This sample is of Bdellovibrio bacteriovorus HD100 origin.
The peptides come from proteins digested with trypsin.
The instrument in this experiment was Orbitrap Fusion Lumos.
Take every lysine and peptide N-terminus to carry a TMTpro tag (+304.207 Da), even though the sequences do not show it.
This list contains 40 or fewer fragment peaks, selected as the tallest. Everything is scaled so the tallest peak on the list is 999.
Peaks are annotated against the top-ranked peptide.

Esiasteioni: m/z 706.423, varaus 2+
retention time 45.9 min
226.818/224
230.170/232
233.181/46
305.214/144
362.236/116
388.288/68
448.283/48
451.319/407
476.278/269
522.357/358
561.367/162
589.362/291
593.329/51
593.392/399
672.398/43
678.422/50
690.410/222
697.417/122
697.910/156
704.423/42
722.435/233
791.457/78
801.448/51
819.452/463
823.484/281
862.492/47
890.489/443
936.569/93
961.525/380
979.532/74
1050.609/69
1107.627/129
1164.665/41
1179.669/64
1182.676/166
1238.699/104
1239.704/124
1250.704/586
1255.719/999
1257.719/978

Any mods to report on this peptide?
Nope.

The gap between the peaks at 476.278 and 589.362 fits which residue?
The residue matching the gap of 113.084 is leucine or isoleucine (L/I), residue mass 113.084.

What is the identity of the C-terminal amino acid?
K, that is, lysine.

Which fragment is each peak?
305.21: tag ion, 362.24: b1, 448.28: a2, 451.32: y1, 476.28: b2, 522.36: y2, 561.37: a3, 589.36: b3, 593.39: y3, 672.40: b4-H2O, 690.41: b4, 697.42: prec-H2O²⁺, 697.91: prec-NH3²⁺, 704.42: y4-H2O, 722.44: y4, 791.46: a5, 801.45: b5-H2O, 819.45: b5, 823.48: y5, 862.49: a6, 890.49: b6, 936.57: y6, 961.53: b7, 1050.61: y7

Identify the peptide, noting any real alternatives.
{"GNLTEAAK": "firm"}

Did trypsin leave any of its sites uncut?
The peptide contains none.